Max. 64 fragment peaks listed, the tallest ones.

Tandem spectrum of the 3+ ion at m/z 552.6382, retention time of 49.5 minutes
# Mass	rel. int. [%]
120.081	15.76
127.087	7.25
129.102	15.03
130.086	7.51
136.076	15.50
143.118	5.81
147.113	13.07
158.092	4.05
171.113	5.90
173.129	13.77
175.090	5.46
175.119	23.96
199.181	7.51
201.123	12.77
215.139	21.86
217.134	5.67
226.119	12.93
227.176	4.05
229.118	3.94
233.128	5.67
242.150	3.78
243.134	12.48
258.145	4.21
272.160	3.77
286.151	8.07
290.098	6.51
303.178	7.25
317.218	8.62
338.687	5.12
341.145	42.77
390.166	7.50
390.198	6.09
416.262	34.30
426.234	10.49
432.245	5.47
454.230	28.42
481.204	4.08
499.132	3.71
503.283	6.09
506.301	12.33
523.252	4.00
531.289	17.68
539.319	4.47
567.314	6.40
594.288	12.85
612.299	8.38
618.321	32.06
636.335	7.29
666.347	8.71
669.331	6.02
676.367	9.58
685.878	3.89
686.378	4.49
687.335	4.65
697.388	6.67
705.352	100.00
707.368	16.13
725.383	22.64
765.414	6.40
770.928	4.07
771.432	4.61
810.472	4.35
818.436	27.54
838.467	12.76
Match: LPQDISAIISSDLQR
Estimated probability: 99%
Theoretical neutral mass: 1654.8890 Da
Precursor error: +2.3 ppm
Bond coverage: 10 of 14
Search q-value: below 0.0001
Neutral mass: 1654.893 Da
Order not shown by the fragments: L1-D4, S6-A7
Peak identities: y1-17 (158.092) | IS-28 internal (173.129) | y1 (175.119) | II-28 internal (199.181) | IS internal (201.123) | PQ internal (226.119) | II internal (227.176) | DI internal (229.118) | LQ internal (242.150) | ISA internal (272.160) | y2-17 (286.151) | SSD internal (290.098) | y2 (303.178) | PQD internal (341.145) | y3 (416.262) | a4 (426.234) | b4 (454.230) | y4 (531.289) | a5 (539.319) | b5 (567.314) | PQDISA internal (612.299) | y5 (618.321) | b6-18 (636.335) | a7 (697.388) | y6 (705.352) | b7-18 (707.368) | b7 (725.383) | a8 (810.472) | y7 (818.436) | b8 (838.467)
Looks chimeric with: AMTPYEVVVYLNEK, charge 3, m/z 552.62; its peaks: y1 (147.113) | y3 (390.198) | y4 (503.283) | y5 (666.347) | y6 (765.414)

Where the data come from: Biological source: Aliivibrio salmonicida LFI1238. Conditions of this sample: strain: LFI1238; medium: minimal medium with 1% beta-chitin as sole carbon source; time: mid-exponential phase. Proteolysis: trypsin. Run on Q Exactive, fragmented with HCD.